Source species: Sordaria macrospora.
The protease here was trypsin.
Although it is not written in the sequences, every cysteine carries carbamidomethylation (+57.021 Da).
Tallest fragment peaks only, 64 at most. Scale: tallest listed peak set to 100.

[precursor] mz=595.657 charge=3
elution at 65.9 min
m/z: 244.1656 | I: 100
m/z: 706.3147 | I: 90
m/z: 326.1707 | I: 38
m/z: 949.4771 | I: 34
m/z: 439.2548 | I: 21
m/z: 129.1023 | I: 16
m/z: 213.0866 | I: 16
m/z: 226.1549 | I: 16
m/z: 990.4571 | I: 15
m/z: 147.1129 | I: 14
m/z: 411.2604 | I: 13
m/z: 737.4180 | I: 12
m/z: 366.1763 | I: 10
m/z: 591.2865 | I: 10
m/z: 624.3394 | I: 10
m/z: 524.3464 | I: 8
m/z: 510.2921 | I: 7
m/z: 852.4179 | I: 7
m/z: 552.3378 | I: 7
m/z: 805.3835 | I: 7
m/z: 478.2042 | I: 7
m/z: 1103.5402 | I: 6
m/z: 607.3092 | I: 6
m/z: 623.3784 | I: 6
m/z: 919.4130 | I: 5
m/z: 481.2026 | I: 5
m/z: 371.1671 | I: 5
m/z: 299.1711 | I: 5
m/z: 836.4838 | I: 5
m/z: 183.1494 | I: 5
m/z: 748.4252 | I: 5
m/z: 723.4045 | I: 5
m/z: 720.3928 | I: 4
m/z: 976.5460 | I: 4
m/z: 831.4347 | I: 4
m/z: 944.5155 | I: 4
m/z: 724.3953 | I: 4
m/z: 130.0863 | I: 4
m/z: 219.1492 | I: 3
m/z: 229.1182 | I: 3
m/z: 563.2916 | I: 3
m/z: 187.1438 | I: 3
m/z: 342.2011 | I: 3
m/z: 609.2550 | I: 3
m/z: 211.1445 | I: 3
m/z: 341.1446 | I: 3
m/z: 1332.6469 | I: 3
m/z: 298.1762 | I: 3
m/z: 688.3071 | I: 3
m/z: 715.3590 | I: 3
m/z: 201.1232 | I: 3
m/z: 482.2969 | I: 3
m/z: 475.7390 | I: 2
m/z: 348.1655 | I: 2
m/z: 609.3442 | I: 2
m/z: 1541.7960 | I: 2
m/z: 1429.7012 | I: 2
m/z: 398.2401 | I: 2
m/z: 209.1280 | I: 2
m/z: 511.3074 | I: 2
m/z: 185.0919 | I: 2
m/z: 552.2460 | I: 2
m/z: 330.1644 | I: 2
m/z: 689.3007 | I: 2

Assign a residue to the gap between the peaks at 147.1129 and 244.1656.
The distance between the peaks is 97.0527, which fits the residue mass of proline (P), 97.0528.

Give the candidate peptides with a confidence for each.
LPDLLANVPGADHIDPK
Probability correct: 98%
Other possibilities: nothing close

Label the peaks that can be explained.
{"y1-H2O": 129.1023, "y1-NH3": 130.0863, "y1": 147.1129, "a2": 183.1494, "internal-PD-CO": 185.0919, "internal-DL-CO": 201.1232, "b2": 211.1445, "internal-PD": 213.0866, "y2-H2O": 226.1549, "internal-DL": 229.1182, "y2": 244.1656, "a3": 298.1762, "internal-LAN": 299.1711, "b3": 326.1707, "internal-PGAD": 341.1446, "internal-DLL": 342.2011, "internal-DHI": 366.1763, "internal-LANV": 398.2401, "a4": 411.2604, "b4": 439.2548, "internal-PGADH": 478.2042, "internal-DHID": 481.2026, "internal-PDLLA": 510.2921, "a5": 524.3464, "b5": 552.3378, "internal-PGADHI": 591.2865, "b6": 623.3784, "internal-PDLLAN": 624.3394, "b7-NH3": 720.3928, "b7": 737.4180, "b8": 836.4838, "y8": 852.4179, "y9": 949.4771, "b15": 1541.7960}

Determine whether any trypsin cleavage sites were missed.
No missed sites.

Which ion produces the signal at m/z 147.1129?
The ion y1 accounts for m/z 147.1129: the last residue (K), charge 1+.

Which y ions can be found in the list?
y1, y2, y8 and y9.

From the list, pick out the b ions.
b2, b3, b4, b5, b6, b7, b8 and b15.